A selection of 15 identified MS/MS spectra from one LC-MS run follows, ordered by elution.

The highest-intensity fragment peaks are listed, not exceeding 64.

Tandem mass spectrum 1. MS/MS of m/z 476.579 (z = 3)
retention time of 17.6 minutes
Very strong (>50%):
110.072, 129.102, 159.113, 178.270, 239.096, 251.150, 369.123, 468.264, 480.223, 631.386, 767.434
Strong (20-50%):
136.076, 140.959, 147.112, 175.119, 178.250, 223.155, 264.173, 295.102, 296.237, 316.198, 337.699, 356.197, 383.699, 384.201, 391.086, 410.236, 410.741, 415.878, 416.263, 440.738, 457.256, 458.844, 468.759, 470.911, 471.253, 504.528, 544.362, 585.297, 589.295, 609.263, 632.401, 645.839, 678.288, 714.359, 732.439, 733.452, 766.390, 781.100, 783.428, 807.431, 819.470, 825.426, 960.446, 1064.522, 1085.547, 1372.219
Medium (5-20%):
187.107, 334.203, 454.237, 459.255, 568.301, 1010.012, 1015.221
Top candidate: HLNDESTSKQIR
Confidence in the match: very strong
Chemical formula: C58H98N20O22 | Monoisotopic mass: 1426.7165 Da | Backbone bonds with an ion: 9 of 11
Fragment assignments:
ion	m/z
imm H	110.072
y1	175.119
a2	223.155
b2	251.150
y4-NH3++	264.173
y5++	316.198
y7++	410.236
y3	416.263
precursor-NH3+++	470.911
b4	480.223
y4	544.362
y10++	589.295
b5	609.263
y5	631.386
y11++	645.839
b6-H2O	678.288
y6	732.439
y7	819.470

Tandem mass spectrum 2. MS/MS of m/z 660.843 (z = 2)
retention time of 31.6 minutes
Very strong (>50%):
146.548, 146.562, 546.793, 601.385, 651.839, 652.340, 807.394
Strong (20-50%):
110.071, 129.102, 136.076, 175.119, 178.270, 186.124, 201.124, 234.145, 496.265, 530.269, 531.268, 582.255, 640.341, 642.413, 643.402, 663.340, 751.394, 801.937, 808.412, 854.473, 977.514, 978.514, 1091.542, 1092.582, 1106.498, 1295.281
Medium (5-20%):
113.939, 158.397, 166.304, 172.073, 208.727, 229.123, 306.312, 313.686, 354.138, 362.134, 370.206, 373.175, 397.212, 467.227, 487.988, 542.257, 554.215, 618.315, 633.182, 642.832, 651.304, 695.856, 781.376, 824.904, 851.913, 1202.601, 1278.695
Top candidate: EVTHDITKYSK
Confidence in the match: very strong
Chemical formula: C58H93N15O20 | Monoisotopic mass: 1319.6721 Da | Backbone bonds with an ion: 7 of 10
Fragment assignments:
ion	m/z
imm H	110.071
y1-H2O	129.102
imm Y	136.076
a2	201.124
b2	229.123
y2	234.145
y5++	313.686
y3	397.212
b4	467.227
y8++	496.265
y9++	546.793
b5	582.255
precursor-H2O++	651.839
precursor-NH3++	652.340
y7	854.473
y9	1092.582

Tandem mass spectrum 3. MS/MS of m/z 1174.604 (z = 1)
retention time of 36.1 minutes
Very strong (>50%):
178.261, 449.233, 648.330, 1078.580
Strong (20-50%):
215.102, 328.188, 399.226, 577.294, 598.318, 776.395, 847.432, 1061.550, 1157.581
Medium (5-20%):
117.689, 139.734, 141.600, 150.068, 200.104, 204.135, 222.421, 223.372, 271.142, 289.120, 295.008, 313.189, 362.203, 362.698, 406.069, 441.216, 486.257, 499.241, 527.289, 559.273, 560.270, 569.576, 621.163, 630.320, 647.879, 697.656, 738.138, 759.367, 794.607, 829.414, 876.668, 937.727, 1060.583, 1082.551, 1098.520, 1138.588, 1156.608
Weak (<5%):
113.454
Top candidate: DVIAQAQSGTGK
Confidence in the match: very strong
Chemical formula: C48H83N15O19 | Monoisotopic mass: 1173.5990 Da | Backbone bonds with an ion: 8 of 11
Fragment assignments:
ion	m/z
int(AQ)	200.104
y2	204.135
b2	215.102
int(AQA)	271.142
int(IAQ)	313.189
b3	328.188
y4	362.203
b4	399.226
y5	449.233
b5	527.289
y6-H2O	559.273
y6-NH3	560.270
y6	577.294
b6	598.318
y7-H2O	630.320
y7	648.330
y8-NH3	759.367
y8	776.395
y9-H2O	829.414
y9	847.432
precursor-H2O	1156.608
precursor-NH3	1157.581

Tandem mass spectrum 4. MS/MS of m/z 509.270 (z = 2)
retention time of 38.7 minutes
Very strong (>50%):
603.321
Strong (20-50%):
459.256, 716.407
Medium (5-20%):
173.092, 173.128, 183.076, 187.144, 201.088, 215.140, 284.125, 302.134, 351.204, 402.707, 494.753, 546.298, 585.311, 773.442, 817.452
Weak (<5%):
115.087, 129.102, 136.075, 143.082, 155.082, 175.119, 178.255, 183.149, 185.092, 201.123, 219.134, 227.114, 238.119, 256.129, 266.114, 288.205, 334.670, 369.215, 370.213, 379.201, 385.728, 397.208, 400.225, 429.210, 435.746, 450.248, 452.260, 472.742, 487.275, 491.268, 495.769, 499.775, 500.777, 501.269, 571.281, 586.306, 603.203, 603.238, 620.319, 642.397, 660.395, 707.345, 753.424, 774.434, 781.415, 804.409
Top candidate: EATLGSGNLR
Confidence in the match: very strong
Chemical formula: C41H72N14O16 | Monoisotopic mass: 1016.5251 Da | Backbone bonds with an ion: 6 of 9
Fragment assignments:
ion	m/z
a2	173.092
y1	175.119
b2-H2O	183.076
int(TL-CO)	187.144
b2	201.088
int(TL)	215.140
b3-H2O	284.125
y2	288.205
b3	302.134
b4-H2O	397.208
y8-H2O++	400.225
y9-H2O++	435.746
y5	546.298
y6-H2O	585.311
y6	603.321
y7	716.407
y8	817.452

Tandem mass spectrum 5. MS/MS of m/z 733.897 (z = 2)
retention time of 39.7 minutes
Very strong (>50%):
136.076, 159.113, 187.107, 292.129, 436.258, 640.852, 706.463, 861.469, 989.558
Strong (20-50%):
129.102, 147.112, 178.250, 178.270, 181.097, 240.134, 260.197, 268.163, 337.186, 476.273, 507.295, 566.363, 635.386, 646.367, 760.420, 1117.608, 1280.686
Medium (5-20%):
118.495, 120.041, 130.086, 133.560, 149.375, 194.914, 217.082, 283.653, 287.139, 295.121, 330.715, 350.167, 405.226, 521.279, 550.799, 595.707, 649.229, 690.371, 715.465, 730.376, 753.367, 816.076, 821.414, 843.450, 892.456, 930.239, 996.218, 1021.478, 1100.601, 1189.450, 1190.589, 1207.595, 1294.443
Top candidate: SVYQKTNAVSEIK
Confidence in the match: very strong
Chemical formula: C64H107N17O22 | Monoisotopic mass: 1465.7777 Da | Backbone bonds with an ion: 11 of 12
Fragment assignments:
ion	m/z
y1-H2O	129.102
y1-NH3	130.086
imm Y	136.076
y1	147.112
a2	159.113
b2	187.107
int(SE)	217.082
y2	260.197
int(YQ)	292.129
b3	350.167
y4	476.273
y10-NH3++	550.799
y11++	640.852
y6	646.367
y12++	690.371
y7	760.420
b7	821.414
y8-H2O	843.450
y8	861.469
b8	892.456
y9	989.558
y10-NH3	1100.601
y10	1117.608
b11-NH3	1190.589
b11	1207.595
y11	1280.686

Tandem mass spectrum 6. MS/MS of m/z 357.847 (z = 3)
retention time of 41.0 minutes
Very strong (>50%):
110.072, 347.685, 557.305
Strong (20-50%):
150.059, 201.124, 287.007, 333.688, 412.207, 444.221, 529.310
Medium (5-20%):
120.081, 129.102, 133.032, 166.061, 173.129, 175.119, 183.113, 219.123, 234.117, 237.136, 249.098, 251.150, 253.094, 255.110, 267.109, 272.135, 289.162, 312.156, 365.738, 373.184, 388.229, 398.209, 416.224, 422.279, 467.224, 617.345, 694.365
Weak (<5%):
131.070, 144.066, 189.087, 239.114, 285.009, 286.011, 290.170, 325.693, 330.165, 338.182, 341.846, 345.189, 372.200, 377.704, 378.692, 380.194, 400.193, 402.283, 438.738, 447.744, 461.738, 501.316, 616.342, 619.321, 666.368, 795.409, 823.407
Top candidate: DRTAIHEVM
Confidence in the match: very strong
Chemical formula: C44H74N14O15S | Monoisotopic mass: 1070.5179 Da | Backbone bonds with an ion: 7 of 8
Fragment assignments:
ion	m/z
imm H	110.072
y1	150.059
int(HE-CO)	239.114
int(HE-H2O)	249.098
int(IH)	251.150
b2-NH3	255.110
int(HE)	267.109
b2	272.135
a3	345.189
b6++	347.685
b3	373.184
int(IHE)	380.194
b7++	412.207
a4	416.224
b4	444.221
b8++	461.738
a5	529.310
b5	557.305
a6	666.368
b6	694.365
a7	795.409
b7	823.407

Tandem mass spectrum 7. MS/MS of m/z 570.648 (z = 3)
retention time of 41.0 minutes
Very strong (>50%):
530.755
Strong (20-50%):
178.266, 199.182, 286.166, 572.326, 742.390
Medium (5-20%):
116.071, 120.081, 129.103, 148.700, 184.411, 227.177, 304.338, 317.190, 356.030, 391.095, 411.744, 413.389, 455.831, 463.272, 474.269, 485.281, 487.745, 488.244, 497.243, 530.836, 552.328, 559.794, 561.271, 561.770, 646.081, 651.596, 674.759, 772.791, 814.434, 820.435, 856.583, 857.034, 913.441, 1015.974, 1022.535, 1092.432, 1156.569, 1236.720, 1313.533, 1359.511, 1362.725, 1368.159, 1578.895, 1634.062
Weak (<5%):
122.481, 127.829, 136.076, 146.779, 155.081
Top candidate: IIAKQGGGGGGGSVPGIER
Confidence in the match: strong
Chemical formula: C72H124N24O24 | Monoisotopic mass: 1708.9220 Da | Backbone bonds with an ion: 5 of 18
Fragment assignments:
ion	m/z
a2	199.182
b2	227.177
y5++	286.166
y4	474.269
y17++	742.390
y8	814.434
b13-H2O	1022.535
y14	1156.569

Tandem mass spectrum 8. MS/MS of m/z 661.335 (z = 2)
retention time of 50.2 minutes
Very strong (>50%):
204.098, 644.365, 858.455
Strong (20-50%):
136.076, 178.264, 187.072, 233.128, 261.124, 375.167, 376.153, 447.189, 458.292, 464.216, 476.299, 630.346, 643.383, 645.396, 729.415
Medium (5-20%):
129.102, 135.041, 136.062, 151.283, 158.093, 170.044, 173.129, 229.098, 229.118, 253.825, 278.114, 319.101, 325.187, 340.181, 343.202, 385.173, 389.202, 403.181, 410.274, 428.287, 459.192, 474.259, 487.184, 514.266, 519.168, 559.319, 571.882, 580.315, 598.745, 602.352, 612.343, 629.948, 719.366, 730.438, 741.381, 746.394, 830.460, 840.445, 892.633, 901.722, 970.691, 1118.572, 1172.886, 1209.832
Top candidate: KVSDTVVEPYNA
Confidence in the match: strong
Chemical formula: C58H92N14O21 | Monoisotopic mass: 1320.6561 Da | Backbone bonds with an ion: 4 of 11
Fragment assignments:
ion	m/z
imm Y	136.076
y2-NH3	187.072
y2	204.098
int(PYN)	375.167
int(VSDT)	403.181
y4-NH3	447.189
y4	464.216
a6	602.352
b6	630.346
b7	729.415
a8	830.460
b8-H2O	840.445
b8	858.455
b10	1118.572

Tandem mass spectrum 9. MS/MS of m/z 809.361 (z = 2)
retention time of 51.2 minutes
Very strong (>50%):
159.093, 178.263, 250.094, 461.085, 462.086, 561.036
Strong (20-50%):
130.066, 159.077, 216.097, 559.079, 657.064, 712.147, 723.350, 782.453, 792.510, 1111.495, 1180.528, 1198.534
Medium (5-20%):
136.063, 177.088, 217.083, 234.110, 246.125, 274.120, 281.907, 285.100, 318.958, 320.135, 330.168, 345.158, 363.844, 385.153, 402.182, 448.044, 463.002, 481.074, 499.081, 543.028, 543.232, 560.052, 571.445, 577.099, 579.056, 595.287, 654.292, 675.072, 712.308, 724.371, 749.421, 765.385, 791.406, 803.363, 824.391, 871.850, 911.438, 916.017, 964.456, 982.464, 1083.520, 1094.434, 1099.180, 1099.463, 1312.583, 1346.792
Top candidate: SELAGHQTSAESWGTG
Confidence in the match: very strong
Chemical formula: C67H100N20O27 | Monoisotopic mass: 1616.7067 Da | Backbone bonds with an ion: 9 of 15
Fragment assignments:
ion	m/z
y2-H2O	159.077
imm W	159.093
y2	177.088
y3-H2O	216.097
b2	217.083
y3	234.110
b3	330.168
int(WGT)	345.158
y4-H2O	402.182
b6	595.287
b7	723.350
b8	824.391
b10-H2O	964.456
b10	982.464
b12-H2O	1180.528
b12	1198.534

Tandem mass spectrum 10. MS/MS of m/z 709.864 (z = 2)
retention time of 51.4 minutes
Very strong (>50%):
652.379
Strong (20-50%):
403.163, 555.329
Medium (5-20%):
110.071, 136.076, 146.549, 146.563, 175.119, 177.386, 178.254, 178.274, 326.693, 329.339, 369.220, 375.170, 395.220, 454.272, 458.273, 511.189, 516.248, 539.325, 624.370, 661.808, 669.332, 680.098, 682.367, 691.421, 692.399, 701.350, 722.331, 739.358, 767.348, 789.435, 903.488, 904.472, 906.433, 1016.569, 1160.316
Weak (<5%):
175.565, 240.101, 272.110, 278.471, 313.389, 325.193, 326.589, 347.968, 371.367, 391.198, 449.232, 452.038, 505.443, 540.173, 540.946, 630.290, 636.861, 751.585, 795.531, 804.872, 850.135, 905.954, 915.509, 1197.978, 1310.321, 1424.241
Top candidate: [-17.0265]-QQYLNHPPPVSR
Confidence in the match: very strong
Chemical formula: C64H95N19O18 | Monoisotopic mass: 1417.7102 Da | Backbone bonds with an ion: 8 of 11
Fragment assignments:
ion	m/z
imm H	110.071
imm Y	136.076
y1	175.119
b2	240.101
y6++	326.693
a3	375.170
int(YLN)	391.198
y7++	395.220
b3	403.163
y4	458.273
b4	516.248
y5	555.329
b5	630.290
y6	652.379
precursor-NH3++	701.350
a6	739.358
b6	767.348
y7	789.435
y8	903.488
y9	1016.569

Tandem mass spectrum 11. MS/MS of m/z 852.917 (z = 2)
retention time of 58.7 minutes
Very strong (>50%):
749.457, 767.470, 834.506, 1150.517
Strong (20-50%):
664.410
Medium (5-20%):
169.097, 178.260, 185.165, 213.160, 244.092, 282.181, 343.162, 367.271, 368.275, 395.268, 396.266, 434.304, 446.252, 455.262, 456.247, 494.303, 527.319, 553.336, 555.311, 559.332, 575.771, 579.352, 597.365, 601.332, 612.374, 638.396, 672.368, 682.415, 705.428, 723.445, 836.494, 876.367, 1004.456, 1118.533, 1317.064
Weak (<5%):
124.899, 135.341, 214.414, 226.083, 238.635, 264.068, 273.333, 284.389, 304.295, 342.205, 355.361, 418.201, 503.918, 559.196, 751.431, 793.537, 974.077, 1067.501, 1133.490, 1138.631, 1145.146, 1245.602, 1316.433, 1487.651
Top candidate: LVENVPYCDAPTQKQ
Confidence in the match: strong
Chemical formula: C74H117N19O25S | Monoisotopic mass: 1703.8189 Da | Backbone bonds with an ion: 6 of 14
Fragment assignments:
ion	m/z
a2	185.165
b2	213.160
b3	342.205
b4	456.247
a5	527.319
b5	555.311
y10++	575.771
y5	601.332
y6	672.368
y10-NH3	1133.490
y10	1150.517

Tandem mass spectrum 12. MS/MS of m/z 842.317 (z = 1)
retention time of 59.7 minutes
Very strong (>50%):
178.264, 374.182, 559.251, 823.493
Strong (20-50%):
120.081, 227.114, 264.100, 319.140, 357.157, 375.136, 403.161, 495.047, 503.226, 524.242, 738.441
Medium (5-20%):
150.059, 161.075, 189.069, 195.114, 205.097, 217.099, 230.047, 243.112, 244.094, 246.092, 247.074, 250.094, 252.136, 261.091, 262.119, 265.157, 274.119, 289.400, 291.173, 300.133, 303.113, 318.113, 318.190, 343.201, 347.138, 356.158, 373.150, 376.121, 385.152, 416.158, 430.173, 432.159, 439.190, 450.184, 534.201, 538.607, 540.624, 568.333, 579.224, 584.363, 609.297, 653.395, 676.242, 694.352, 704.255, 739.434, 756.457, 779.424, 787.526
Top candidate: FGGGMENM
Confidence in the match: strong
Chemical formula: C34H51N9O12S2 | Monoisotopic mass: 841.3099 Da | Backbone bonds with an ion: 6 of 7
Fragment assignments:
ion	m/z
imm F	120.081
y1	150.059
b2	205.097
y2-H2O	246.092
b3	262.119
y2	264.100
b4	319.140
y3-H2O	375.136
b5	450.184
b6	579.224
b7-NH3	676.242

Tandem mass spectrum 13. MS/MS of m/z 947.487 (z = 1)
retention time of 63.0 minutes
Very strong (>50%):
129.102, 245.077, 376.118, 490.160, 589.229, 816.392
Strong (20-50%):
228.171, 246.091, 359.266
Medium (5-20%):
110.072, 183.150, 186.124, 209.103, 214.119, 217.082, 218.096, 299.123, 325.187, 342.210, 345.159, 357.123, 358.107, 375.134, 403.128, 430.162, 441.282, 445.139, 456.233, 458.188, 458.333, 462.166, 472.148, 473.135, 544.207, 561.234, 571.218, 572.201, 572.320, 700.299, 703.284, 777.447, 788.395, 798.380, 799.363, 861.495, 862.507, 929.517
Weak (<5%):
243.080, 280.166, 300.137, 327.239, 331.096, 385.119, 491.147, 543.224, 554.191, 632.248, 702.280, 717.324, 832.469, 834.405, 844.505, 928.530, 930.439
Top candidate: DEMNVKVL
Confidence in the match: very strong
Chemical formula: C40H70N10O14S | Monoisotopic mass: 946.4794 Da | Backbone bonds with an ion: 6 of 7
Fragment assignments:
ion	m/z
int(NV-CO)	186.124
int(NV)	214.119
a2	217.082
int(MN-CO)	218.096
int(VK)	228.171
b2	245.077
int(MN)	246.091
int(VKV)	327.239
int(MNV)	345.159
int(EMN-H2O)	357.123
y3	359.266
int(EMN)	375.134
b3	376.118
int(NVKV)	441.282
y4	458.333
a4	462.166
b4-H2O	472.148
b4-NH3	473.135
b4	490.160
a5	561.234
b5-H2O	571.218
b5-NH3	572.201
b5	589.229
b6-NH3	700.299
b6	717.324
a7	788.395
b7-H2O	798.380
b7-NH3	799.363
b7	816.392

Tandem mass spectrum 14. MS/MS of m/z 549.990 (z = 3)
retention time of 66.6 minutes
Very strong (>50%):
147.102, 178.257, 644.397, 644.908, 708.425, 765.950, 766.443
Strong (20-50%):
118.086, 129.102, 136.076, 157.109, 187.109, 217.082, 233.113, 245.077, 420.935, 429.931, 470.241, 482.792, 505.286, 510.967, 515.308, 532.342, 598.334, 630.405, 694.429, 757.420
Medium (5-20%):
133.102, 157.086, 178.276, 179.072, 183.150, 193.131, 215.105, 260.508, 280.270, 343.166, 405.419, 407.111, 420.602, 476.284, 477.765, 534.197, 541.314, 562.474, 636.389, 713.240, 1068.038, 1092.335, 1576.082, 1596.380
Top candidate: RPTDKPLRLPLQDV
Confidence in the match: strong
Chemical formula: C73H126N22O21 | Monoisotopic mass: 1646.9468 Da | Backbone bonds with an ion: 6 of 13
Fragment assignments:
ion	m/z
y1	118.086
y2-H2O	215.105
y2	233.113
y3-H2O	343.166
b4	470.241
b8++	482.792
b5	598.334
b11++	644.397
b12++	708.425
b13-NH3++	757.420
b13++	765.950

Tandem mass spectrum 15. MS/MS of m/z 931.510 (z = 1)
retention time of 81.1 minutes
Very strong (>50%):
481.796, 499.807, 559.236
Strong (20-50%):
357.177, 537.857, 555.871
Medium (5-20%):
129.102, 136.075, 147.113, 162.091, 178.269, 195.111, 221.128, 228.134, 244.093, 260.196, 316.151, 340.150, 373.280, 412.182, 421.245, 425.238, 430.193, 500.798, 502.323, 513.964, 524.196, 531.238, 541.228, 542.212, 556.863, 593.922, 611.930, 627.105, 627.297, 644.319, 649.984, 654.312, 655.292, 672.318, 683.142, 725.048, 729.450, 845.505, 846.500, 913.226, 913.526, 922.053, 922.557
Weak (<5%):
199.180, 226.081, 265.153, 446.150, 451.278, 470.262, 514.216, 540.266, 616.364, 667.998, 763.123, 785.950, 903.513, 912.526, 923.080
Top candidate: SDLNELLK
Confidence in the match: very strong
Chemical formula: C40H70N10O15 | Monoisotopic mass: 930.5022 Da | Backbone bonds with an ion: 6 of 7
Fragment assignments:
ion	m/z
y1-H2O	129.102
y1	147.113
y2	260.196
b3	316.151
int(LNE)	357.177
y3	373.280
b4-H2O	412.182
b4	430.193
int(LNEL)	470.262
y4	502.323
a5	531.238
b5-H2O	541.228
b5-NH3	542.212
b5	559.236
y5	616.364
b6-H2O	654.312
b6-NH3	655.292
b6	672.318
y6	729.450

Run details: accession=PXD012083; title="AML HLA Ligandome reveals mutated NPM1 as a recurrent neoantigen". The material is from Homo sapiens. The sample: clinical group: acute myeloid leukemia; extract: HLA-bound peptides (immunoprecipitation). The analysis was done without digesting the sample with a protease. Precursors were fragmented using HCD.